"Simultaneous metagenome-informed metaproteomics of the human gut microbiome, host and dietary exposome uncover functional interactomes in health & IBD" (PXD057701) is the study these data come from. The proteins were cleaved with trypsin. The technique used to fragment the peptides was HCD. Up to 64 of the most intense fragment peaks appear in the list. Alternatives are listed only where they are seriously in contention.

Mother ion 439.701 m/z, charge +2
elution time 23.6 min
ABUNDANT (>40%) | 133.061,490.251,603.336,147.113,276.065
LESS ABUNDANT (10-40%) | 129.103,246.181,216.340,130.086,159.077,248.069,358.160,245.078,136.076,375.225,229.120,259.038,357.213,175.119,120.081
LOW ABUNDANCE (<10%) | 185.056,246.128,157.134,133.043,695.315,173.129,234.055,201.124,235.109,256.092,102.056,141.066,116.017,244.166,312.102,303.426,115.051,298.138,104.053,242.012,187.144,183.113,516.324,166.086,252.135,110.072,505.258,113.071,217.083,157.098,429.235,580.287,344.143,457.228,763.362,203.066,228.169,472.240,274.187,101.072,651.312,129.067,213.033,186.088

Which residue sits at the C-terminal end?
Lysine, written K.

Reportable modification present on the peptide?
Yes, the peptide bears carbamidomethylation on C2.

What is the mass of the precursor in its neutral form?
The neutral mass is 877.387 Da, from (m/z − 1.00728) × 2.

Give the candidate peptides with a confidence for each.
DC(+57.02)IDEVK
How sure: 0.99
Also possible: n/a

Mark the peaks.
y4: 490.25
y5: 603.34
y1: 147.11
b2: 276.07
y1-H2O: 129.10
y2: 246.18
y1-NH3: 130.09
a2: 248.07
internal-IDE: 358.16
y3: 375.23
y3-H2O: 357.21
imm. C(cam): 133.04
imm. E: 102.06
internal-DEV: 344.14
internal-IDEV: 457.23
y6: 763.36
y2-H2O: 228.17
y4-H2O: 472.24

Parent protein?
Calcium-activated chloride channel regulator 4A (Clca4a, Q6Q473, Mus musculus), residues 422 to 428 (shared; other genes: 1).